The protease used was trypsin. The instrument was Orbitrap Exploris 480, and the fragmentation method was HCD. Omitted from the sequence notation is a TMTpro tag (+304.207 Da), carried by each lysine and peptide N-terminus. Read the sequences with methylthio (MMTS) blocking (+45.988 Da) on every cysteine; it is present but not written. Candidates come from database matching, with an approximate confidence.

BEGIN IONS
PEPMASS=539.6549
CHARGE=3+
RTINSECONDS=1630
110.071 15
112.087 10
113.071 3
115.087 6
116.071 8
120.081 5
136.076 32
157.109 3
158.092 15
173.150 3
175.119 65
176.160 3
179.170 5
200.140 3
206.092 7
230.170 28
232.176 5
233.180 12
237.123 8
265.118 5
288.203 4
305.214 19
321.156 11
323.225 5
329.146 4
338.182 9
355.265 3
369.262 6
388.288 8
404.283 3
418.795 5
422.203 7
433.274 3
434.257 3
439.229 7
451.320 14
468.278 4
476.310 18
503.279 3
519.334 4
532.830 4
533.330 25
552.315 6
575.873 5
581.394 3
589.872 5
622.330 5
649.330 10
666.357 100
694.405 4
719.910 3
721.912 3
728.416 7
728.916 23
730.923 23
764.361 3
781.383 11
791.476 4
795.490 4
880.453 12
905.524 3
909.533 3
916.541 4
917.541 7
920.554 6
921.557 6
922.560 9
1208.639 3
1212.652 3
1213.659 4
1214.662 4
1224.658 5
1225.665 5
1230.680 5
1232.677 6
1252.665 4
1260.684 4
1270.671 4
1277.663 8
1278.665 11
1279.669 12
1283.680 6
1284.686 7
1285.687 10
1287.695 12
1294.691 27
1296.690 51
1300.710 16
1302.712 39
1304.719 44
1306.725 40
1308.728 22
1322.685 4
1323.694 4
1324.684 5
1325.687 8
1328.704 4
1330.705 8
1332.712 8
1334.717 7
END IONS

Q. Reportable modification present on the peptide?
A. No, none.

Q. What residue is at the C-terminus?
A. Arginine (R)

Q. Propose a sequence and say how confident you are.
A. {"KVDNLTYR": "99%"}

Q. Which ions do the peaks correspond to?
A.
imm(R-NH3)	112.09
imm(Y)	136.08
y1-H2O	157.11
y1-NH3	158.09
y1	175.12
whole tag	305.21
y2-NH3	321.16
VDN internal	329.15
y2	338.18
b1++	369.26
b2++	418.80
y3-NH3	422.20
y3	439.23
b3++	476.31
b4++	533.33
y4	552.32
b5++	589.87
y5-NH3	649.33
y5	666.36
y6-NH3	764.36
y6	781.38
y7	880.45